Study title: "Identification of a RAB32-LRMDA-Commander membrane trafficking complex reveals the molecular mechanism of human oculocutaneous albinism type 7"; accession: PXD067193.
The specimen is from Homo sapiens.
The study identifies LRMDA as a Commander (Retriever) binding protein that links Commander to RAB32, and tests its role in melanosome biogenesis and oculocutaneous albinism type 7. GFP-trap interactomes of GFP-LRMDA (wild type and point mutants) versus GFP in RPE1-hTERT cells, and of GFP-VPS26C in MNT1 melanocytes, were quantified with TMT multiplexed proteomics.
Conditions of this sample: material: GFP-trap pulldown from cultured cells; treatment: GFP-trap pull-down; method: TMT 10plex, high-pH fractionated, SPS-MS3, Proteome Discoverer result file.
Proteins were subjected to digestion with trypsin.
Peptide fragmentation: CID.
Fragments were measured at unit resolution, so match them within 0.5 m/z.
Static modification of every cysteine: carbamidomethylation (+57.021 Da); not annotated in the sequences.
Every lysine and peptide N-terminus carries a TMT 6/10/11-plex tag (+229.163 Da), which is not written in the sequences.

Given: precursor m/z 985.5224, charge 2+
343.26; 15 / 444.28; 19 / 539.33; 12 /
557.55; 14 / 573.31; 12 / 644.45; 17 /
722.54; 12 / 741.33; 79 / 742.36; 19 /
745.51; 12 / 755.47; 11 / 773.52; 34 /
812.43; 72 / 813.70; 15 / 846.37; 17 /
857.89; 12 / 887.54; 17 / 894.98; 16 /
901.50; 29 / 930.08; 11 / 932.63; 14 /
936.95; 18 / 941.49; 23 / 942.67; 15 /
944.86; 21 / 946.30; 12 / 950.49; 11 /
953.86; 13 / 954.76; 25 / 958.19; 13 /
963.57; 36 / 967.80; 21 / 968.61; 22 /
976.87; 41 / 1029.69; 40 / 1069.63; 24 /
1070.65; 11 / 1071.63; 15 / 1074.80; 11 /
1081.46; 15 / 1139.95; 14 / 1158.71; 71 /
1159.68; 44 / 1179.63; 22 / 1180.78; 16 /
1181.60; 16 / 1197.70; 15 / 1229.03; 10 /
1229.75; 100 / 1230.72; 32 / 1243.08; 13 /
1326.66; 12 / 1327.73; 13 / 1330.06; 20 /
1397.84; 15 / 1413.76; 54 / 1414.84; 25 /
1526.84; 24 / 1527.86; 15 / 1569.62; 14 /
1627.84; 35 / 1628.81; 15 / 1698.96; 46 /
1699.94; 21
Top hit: LTLSEQQEAPATAEPR (prob. 99%)
PTMs: only the fixed ones | Molecular formula: C81[13C]4H141N22[15N]O30 | Precursor mass error: -0.9 ppm | Share of listed intensity explained: 70% | Cleavages seen: 11 of 15 | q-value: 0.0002 | Protein: Rho GTPase-activating protein SYDE1 (SYDE1, Q6ZW31) | Measured neutral mass: 1969.030 Da | Order not fixed by the main ion series: P10-A11, T12-E14, P15-R16
Marked peaks: 343.26 (b1); 444.28 (b2); 557.55 (b3); 573.31 (y5); 644.45 (y6 or b4); 741.33 (y7); 742.36 (y7 13C); 745.51 (a5); 773.52 (b5); 812.43 (y8); 901.50 (b6); 941.49 (y9); 942.67 (y9 13C); 976.87 (parent-H2O²⁺); 1029.69 (b7); 1069.63 (y10); 1070.65 (y10 13C); 1158.71 (b8); 1159.68 (b8 13C); 1179.63 (y11-H2O); 1180.78 (y11-H2O 13C); 1197.70 (y11); 1229.75 (b9); 1230.72 (b9 13C); 1326.66 (y12); 1327.73 (y12 13C); 1397.84 (b11); 1413.76 (y13); 1414.84 (y13 13C); 1526.84 (y14); 1527.86 (y14 13C); 1627.84 (y15); 1628.81 (y15 13C); 1698.96 (b14); 1699.94 (b14 13C)